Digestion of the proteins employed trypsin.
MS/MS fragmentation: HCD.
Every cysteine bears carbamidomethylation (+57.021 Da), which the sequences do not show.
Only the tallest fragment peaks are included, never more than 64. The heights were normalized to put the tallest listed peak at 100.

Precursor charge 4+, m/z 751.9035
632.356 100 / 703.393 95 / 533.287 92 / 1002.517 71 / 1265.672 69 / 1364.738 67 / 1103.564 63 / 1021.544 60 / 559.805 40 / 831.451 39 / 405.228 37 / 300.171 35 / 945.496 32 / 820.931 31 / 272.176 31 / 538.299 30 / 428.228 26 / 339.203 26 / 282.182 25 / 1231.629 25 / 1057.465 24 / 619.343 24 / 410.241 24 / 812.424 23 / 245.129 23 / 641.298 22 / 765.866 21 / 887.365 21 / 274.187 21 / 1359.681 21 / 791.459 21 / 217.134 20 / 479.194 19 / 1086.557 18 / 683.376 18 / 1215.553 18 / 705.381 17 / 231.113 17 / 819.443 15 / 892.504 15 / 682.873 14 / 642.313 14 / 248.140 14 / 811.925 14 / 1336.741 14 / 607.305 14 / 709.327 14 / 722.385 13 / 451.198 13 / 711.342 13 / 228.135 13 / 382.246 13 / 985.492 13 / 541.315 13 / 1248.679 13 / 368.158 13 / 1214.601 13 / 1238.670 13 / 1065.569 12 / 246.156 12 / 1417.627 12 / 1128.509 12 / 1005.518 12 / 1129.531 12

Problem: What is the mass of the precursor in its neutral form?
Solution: By the relation M = (m/z − 1.00728) × 4, M is 3003.585 Da.

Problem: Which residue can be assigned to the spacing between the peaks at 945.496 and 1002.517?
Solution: Difference 57.021, in line with glycine (G) (residue mass 57.021).

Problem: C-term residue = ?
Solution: Arginine (R)

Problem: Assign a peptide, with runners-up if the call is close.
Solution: {"LWQLLHTEPFVPALGAQTGNQAVQMVR": "99%"}

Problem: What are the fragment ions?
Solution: 217.13 internal-PF-CO, 228.14 internal-VQ, 245.13 internal-PF, 272.18 a2, 274.19 y2, 282.18 internal-PAL, 300.17 b2, 339.20 internal-PALG, 368.16 internal-HTE, 405.23 y3, 410.24 internal-PALGA, 428.23 b3, 533.29 y4, 538.30 internal-PALGAQ, 541.32 b4, 559.81 b9++, 607.31 y11-H2O++, 632.36 y5, 682.87 b11++, 683.38 b11++ iso1, 703.39 y6, 791.46 b6, 811.93 y16-H2O++, 812.42 y16-NH3++, 820.93 y16++, 831.45 y7, 892.50 b7, 945.50 y8, 985.49 y9-NH3, 1002.52 y9, 1021.54 b8, 1103.56 y10, 1214.60 y11-NH3, 1231.63 y11, 1265.67 b10, 1336.74 a11, 1359.68 y13, 1364.74 b11

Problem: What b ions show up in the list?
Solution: b2, b3, b4, b6, b7, b8, b9, b10 and b11.

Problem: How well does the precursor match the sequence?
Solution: Referenced to the computed m/z of 751.9011, the error is +3.2 ppm.